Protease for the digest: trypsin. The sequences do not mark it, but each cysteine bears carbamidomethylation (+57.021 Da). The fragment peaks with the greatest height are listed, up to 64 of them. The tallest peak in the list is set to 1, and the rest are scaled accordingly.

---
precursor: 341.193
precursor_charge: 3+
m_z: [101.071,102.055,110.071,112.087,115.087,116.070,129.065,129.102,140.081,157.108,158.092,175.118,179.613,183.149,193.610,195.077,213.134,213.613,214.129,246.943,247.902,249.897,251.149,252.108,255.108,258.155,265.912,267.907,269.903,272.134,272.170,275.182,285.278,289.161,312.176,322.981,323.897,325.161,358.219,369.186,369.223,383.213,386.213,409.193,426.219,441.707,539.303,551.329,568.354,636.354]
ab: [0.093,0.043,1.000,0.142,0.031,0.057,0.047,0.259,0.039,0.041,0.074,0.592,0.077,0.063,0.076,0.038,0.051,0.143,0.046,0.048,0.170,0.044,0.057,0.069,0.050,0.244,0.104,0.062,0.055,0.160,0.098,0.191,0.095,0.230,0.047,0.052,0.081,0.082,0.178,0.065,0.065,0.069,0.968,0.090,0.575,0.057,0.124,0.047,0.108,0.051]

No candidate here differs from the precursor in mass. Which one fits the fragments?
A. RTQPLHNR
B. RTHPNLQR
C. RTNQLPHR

RTQPLHNR (A). b and y ions matched in the spectrum: 9 for A, 2 for B and 3 for C.

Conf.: 99%
Fragment ions: immonium H (110.071), b3 (386.213), y1 (175.118), y3 (426.219), b2 (258.155), y2 (289.161), a3 (358.219), y2-NH3 (272.134), y3 2+ (213.613), immonium R-NH3 (112.087), y4 (539.303), immonium Q (101.071), y3-NH3 (409.193), b3 2+ (193.610), y1-NH3 (158.092), int(HN) (252.108), b3-NH3 (369.186), int(LH) (251.149), y5 (636.354), y1-H2O (157.108)